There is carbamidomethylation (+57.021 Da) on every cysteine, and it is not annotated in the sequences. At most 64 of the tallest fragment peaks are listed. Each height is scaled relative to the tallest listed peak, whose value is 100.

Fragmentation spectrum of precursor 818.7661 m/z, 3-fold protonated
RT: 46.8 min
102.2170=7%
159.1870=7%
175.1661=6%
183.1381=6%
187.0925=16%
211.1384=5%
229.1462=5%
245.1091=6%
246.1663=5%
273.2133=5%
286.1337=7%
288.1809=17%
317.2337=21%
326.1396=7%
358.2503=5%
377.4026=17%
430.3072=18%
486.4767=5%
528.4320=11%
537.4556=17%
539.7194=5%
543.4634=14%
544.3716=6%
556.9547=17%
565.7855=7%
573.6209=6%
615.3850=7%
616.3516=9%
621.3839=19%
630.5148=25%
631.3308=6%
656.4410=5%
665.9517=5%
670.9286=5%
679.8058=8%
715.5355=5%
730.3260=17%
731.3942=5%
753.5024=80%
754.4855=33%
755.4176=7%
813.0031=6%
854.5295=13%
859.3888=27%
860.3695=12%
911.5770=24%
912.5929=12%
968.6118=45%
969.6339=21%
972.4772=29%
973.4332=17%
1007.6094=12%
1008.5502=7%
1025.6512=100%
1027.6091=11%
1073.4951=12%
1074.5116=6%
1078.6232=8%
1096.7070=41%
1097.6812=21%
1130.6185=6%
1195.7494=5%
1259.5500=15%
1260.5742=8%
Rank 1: SREELDELTGEVAGGGTPLLIAAR 0.90
Modified residues: none
Elemental formula: C104H176N30O38
Theoretical neutral mass: 2453.2762 Da
Bonds covered: 11 of 23
Ions assigned:
753.5024	y7
972.4772	b8
859.3888	b7
911.5770	y9
730.3260	b6
187.0925	b3^2+
1259.5500	b11
854.5295	y8
1073.4951	b9
1007.6094	y11-H2O
679.8058	b12^2+
1078.6232	y12-H2O
656.4410	y6

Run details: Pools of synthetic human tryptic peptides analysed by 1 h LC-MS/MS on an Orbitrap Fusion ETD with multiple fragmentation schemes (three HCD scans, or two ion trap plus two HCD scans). Conditions of this sample: run type: standard. The data were collected using HCD fragmentation. The sample consists of synthetic peptides.